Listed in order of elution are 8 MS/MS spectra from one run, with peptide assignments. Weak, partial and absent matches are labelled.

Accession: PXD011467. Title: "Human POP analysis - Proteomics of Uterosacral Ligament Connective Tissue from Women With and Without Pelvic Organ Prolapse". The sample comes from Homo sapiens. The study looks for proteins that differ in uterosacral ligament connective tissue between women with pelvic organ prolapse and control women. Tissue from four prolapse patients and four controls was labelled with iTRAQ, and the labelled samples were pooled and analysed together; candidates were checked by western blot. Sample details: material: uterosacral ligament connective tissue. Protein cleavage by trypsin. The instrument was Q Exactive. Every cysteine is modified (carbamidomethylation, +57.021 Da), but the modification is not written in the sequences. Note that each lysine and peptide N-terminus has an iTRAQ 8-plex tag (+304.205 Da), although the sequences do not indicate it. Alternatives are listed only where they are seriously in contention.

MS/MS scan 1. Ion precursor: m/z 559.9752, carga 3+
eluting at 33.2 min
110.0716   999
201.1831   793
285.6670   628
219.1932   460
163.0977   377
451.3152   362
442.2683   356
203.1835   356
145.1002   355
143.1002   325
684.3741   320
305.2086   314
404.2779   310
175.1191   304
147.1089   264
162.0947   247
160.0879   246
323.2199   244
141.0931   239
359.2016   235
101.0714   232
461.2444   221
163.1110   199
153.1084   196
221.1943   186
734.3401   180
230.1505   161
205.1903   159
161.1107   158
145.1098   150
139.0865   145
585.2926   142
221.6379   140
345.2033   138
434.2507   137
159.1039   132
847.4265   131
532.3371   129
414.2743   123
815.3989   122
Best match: HQFLLTGDTQGR selected as M+1
Assignment confidence: secure
Molecular formula: C66[13C]7H117N22[15N]O22
Monoisotopic mass: 1675.8949 Da
Annotated peaks:
101.0714: Imm-Q
110.0716: Imm-H
175.1191: y1
221.6379: b1^2
285.6670: b2^2
305.2086: cleaved tag
359.2016: b3^2
414.2743: a1
442.2683: b1
461.2444: y4
734.3401: y7
847.4265: y8

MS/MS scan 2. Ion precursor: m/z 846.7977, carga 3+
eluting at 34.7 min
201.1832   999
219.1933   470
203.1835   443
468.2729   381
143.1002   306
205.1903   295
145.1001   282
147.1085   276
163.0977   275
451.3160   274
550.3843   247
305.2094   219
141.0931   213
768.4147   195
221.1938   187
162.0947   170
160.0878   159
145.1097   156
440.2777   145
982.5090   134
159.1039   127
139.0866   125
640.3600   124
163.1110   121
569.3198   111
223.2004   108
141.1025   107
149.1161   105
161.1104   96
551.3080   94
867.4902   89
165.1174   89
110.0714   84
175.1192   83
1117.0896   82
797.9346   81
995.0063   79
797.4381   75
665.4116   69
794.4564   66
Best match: YTAQVDAEEKEDVK selected as M+1
Assignment confidence: secure
Molecular formula: C90[13C]21H181N26[15N]3O37
Monoisotopic mass: 2536.3789 Da
Annotated peaks:
305.2094: cleaved tag
440.2777: a1
451.3160: y1
468.2729: b1
550.3843: y2
551.3080: b2-18
569.3198: b2
640.3600: b3
665.4116: y3
768.4147: b4
794.4564: y4
867.4902: b5
982.5090: b6

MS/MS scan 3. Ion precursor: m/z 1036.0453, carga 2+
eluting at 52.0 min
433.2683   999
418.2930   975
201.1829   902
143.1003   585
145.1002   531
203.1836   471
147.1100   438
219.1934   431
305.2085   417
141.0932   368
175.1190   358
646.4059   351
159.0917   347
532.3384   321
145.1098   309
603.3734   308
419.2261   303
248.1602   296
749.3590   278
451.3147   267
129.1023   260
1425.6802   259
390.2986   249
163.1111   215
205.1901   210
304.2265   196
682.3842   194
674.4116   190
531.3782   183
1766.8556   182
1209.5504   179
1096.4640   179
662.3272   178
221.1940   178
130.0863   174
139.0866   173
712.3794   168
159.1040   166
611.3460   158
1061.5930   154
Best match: LIDGSQSAGPEFQYVR
Assignment confidence: favoured
Annotated peaks:
175.1190: y1
390.2986: a1
418.2930: b1
531.3782: b2
646.4059: b3
712.3794: y5
1425.6802: y13

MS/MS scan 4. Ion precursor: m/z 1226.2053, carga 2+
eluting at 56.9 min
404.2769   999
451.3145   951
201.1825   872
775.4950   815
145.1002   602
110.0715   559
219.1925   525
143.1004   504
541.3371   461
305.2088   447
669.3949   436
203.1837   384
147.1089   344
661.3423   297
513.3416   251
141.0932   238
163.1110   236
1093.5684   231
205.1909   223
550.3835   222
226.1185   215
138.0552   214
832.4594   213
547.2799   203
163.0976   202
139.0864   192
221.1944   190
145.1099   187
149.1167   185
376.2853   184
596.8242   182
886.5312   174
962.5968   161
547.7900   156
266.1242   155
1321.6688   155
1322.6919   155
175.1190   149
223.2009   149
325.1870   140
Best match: VHQYFNVELIQPGAVK selected as M+1
Assignment confidence: secure
Molecular formula: C100[13C]14H180N28[15N]2O29
Monoisotopic mass: 2449.3943 Da
Annotated peaks:
110.0715: Imm-H
226.1185: QP internal
266.1242: HQ internal
305.2088: cleaved tag
325.1870: PGAV internal
376.2853: a1
404.2769: b1
451.3145: y1
513.3416: a2
541.3371: b2
550.3835: y2
661.3423: b8^2
669.3949: b3
775.4950: y5
832.4594: b4
886.5312: y6-17
1093.5684: b6
1321.6688: b8

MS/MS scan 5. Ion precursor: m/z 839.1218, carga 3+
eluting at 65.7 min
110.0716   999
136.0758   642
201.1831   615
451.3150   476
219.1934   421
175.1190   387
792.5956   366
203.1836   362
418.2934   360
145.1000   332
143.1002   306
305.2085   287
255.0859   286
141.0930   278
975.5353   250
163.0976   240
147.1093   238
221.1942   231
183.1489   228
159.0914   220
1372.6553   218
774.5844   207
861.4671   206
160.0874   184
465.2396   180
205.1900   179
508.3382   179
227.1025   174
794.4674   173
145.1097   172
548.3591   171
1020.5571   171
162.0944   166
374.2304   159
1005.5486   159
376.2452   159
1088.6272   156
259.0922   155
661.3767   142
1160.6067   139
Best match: IENLSNLHQLQMLELGSNR selected as M+2
Assignment confidence: uncertain
Annotated peaks:
110.0716: Imm-H
175.1190: y1
418.2934: b1
661.3767: b3
975.5353: b6
1088.6272: b7
1160.6067: y10

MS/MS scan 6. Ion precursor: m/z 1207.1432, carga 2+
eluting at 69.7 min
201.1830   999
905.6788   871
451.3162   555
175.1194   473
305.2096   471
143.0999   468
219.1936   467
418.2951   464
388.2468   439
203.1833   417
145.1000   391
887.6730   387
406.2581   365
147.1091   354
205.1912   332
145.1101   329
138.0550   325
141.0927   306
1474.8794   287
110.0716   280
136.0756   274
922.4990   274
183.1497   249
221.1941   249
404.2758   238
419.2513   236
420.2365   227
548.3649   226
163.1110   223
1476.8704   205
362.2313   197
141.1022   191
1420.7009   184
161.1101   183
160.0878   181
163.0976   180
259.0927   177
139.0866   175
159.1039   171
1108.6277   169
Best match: TISQTSAPVWDESASFLIR selected as M+1
Assignment confidence: uncertain
Annotated peaks:
175.1194: y1
406.2581: b1
548.3649: y4
922.4990: b6

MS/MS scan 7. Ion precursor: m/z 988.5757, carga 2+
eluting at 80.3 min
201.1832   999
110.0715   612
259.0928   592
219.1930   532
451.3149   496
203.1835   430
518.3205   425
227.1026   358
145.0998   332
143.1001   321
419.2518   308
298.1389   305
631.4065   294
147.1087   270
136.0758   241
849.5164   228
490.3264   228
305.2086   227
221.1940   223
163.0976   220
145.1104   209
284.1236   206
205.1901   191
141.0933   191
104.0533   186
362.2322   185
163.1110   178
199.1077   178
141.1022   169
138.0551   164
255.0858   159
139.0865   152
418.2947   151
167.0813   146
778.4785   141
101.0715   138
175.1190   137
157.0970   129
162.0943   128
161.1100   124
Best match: GGVLFAITDAFQK selected as M+1
Assignment confidence: secure
Molecular formula: C78[13C]14H147N21[15N]2O24
Monoisotopic mass: 1974.1400 Da
Annotated peaks:
101.0715: Imm-Q
305.2086: cleaved tag
362.2322: b1
419.2518: b2
451.3149: y1
490.3264: a3
518.3205: b3
631.4065: b4
778.4785: b5
849.5164: b6

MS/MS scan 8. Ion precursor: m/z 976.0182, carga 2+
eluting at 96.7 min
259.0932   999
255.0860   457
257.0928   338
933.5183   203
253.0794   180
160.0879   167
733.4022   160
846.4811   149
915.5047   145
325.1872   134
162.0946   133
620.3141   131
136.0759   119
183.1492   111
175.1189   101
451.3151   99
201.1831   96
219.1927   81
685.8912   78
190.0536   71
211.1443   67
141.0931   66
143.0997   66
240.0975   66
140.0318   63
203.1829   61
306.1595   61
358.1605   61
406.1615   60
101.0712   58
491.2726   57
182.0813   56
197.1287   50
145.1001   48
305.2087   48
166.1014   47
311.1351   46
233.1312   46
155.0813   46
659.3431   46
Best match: GEELLSPLNLEQAAY
Assignment confidence: probable
Molecular formula: C80[13C]7H139N20[15N]O29
Monoisotopic mass: 1950.0253 Da
Precursor error: -1.8 ppm
Annotated peaks:
101.0712: Imm-Q
136.0759: Imm-Y
182.0813: y1
305.2087: cleaved tag
325.1872: PLN internal
491.2726: b2
620.3141: b3
733.4022: b4
846.4811: b5
915.5047: b6-18
933.5183: b6